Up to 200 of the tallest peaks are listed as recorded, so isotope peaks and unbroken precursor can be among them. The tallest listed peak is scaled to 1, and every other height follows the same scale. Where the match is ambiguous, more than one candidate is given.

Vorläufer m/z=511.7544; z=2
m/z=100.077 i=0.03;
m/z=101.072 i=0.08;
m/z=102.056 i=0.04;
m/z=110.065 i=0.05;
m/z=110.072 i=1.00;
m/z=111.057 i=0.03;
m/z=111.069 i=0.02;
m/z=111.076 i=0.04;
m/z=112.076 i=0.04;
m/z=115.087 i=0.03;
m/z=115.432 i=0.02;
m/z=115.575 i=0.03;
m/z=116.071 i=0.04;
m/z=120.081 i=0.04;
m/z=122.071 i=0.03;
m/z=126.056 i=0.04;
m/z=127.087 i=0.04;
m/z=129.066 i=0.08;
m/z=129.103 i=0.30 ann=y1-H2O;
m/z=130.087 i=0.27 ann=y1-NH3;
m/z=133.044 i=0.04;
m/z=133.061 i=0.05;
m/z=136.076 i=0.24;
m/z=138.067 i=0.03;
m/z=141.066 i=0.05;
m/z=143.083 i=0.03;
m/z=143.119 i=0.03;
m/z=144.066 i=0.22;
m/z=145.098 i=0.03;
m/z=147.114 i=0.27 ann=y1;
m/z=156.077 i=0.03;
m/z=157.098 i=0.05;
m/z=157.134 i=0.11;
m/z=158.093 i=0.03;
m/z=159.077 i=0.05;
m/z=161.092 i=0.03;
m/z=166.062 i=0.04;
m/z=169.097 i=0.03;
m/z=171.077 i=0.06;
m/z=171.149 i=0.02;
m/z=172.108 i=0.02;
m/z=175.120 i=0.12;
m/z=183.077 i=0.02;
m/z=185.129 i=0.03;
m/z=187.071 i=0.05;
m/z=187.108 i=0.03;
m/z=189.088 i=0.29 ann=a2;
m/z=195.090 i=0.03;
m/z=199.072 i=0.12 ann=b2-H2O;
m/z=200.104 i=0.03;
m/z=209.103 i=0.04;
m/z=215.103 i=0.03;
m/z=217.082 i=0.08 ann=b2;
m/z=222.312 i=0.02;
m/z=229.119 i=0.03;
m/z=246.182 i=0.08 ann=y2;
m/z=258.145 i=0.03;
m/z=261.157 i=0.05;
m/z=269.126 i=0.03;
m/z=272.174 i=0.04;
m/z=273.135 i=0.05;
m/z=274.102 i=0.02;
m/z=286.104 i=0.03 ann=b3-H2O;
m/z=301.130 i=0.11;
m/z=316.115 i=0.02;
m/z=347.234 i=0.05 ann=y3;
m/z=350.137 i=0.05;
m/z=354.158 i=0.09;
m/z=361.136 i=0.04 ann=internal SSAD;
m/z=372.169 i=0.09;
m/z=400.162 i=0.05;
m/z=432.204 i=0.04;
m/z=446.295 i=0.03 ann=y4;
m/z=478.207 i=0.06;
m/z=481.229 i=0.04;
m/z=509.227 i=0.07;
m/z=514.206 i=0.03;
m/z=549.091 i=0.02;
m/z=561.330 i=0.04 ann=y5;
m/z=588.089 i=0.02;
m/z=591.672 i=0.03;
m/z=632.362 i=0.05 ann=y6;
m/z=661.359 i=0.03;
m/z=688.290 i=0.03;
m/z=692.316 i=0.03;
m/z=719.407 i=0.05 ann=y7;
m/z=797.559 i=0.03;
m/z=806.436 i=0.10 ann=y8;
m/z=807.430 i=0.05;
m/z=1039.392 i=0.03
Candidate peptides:
1. DTSSADVTVK, near certain
PTMs: none
Elemental formula: C41H71N11O19
Monoisotopic mass: 1021.4928 Da
Share of listed intensity explained: 29%
Cleavages seen: 8 of 9
Protein match: Cytochrome c oxidase subunit 2 (coxB, A0ABR4RLP0)
Stretches of unproven order: D1-T2

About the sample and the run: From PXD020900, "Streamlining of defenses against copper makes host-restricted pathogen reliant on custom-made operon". This sample is of Bordetella bronchiseptica origin. Sample conditions: material: cells; medium: Stainer-Scholte medium. The peptides result from digestion with trypsin. MS instrument: Q Exactive.